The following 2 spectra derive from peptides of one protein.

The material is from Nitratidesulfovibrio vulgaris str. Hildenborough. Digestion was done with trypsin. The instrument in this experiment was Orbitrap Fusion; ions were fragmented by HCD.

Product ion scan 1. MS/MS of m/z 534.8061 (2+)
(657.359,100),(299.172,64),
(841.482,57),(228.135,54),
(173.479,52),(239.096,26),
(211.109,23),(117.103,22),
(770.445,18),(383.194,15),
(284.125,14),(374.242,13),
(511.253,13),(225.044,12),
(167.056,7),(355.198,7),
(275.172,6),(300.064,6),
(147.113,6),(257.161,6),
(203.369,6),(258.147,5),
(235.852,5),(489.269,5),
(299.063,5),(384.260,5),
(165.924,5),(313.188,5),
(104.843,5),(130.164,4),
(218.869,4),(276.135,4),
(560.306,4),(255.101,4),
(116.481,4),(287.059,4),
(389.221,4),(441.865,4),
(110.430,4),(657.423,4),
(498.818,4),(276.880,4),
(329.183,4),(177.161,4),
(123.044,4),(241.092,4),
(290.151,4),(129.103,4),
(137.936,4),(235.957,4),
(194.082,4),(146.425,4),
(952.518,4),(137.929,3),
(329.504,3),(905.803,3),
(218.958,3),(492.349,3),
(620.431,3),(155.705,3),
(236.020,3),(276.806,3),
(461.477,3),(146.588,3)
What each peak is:
- y1-H2O, 129.103
- y1, 147.113
- b2-NH3, 211.109
- b2, 228.135
- y2-H2O, 257.161
- y2-NH3, 258.147
- y2, 275.172
- PAD internal, 284.125
- b3, 299.172
- QAL internal, 313.188
- y6++, 329.183
- y3, 374.242
- PADV internal, 383.194
- y4, 489.269
- PADVQ internal, 511.253
- y5, 560.306
- y6, 657.359
- y7, 770.445
- y8, 841.482
- y9-NH3, 952.518
Best candidate: VQALPADVQK, probability 99%

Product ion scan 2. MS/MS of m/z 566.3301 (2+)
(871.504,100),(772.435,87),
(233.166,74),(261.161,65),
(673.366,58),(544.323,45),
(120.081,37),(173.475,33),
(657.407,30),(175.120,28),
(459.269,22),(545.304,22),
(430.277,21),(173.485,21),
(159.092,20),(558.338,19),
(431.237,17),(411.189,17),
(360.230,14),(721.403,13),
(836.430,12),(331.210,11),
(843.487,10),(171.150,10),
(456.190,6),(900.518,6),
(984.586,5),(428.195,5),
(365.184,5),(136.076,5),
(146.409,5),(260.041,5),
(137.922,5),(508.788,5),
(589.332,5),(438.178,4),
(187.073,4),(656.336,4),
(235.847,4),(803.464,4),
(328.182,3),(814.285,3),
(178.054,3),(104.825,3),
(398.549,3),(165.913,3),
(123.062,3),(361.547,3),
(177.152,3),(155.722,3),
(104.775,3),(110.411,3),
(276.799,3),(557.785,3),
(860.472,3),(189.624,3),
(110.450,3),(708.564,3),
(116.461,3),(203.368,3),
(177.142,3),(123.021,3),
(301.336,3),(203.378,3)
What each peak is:
- F immonium, 120.081
- y1, 175.120
- a2, 233.166
- b2, 261.161
- y6-H2O++, 328.182
- b3, 360.230
- y4, 430.277
- y5, 545.304
- y6-NH3, 656.336
- y6, 673.366
- y7, 772.435
- y8, 871.504
- y9, 984.586
Best candidate: FLVVQDAALR, probability 99%
Another precursor seems to contribute: EGTWLINAAR, charge 2, m/z 565.80; its peaks: b2 187.073, y4 431.237, y5 544.323, y6 657.407, y7 843.487

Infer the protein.
Nitroreductase family protein (DVU_3136, Q726H2).

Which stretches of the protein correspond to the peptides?
FLVVQDAALR (50-59), VQALPADVQK (104-113).

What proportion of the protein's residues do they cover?
20 of 218 amino acid residues (9%).